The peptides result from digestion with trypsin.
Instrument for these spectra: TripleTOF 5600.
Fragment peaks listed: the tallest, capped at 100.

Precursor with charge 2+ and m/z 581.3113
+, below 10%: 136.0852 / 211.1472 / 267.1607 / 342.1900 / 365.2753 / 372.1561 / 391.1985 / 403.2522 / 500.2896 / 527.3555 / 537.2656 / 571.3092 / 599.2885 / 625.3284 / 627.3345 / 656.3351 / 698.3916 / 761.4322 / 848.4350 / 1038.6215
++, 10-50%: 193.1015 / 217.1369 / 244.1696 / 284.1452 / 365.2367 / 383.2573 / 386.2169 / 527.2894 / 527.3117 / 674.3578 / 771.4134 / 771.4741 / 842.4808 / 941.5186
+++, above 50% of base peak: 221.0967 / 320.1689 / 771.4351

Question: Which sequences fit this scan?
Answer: GYVAPFPWPK
Posterior probability: 99%
Could also be: none close

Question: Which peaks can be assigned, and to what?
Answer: 193.1015 -> a(2); 221.0967 -> b(2); 244.1696 -> y(2); 284.1452 -> int PW; 320.1689 -> b(3); 386.2169 -> y(6)²⁺; 391.1985 -> b(4); 527.2894 -> y(4); 674.3578 -> y(5); 771.4134 -> y(6); 842.4808 -> y(7); 941.5186 -> y(8)

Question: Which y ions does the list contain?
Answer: y2, y4, y5, y6, y7 and y8.

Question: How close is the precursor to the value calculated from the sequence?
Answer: Against the calculated m/z of 581.3082, the error is +5.3 ppm.

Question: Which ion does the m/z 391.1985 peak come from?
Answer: Ion: b(4). m/z: 391.1985. Corresponds to the first 4 residues (GYVA), charge 1+.